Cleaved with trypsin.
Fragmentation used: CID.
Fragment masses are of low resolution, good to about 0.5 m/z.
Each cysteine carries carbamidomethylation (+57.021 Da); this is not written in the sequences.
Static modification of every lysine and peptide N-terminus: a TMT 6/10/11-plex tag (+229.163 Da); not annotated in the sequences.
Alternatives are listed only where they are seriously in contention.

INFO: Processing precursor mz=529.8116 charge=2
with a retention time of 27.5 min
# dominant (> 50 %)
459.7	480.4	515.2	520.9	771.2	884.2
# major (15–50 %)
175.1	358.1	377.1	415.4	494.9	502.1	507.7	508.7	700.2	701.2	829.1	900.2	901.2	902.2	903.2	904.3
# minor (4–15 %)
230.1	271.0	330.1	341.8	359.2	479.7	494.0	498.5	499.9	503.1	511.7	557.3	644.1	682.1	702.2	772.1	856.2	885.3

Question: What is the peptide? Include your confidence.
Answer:
- QGSPTALR 98%

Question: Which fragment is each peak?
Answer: 175.1: y1 | 271.0: y2-NH3 | 330.1: a1 | 358.1: b1 | 502.1: b3 | 503.1: b3 isotope | 520.9: precursor-H2O++ | 557.3: y5 | 644.1: y6 | 682.1: b5-H2O | 700.2: b5 | 701.2: y7 | 702.2: y7 isotope | 771.2: b6 | 772.1: b6 isotope | 884.2: b7 | 885.3: b7 isotope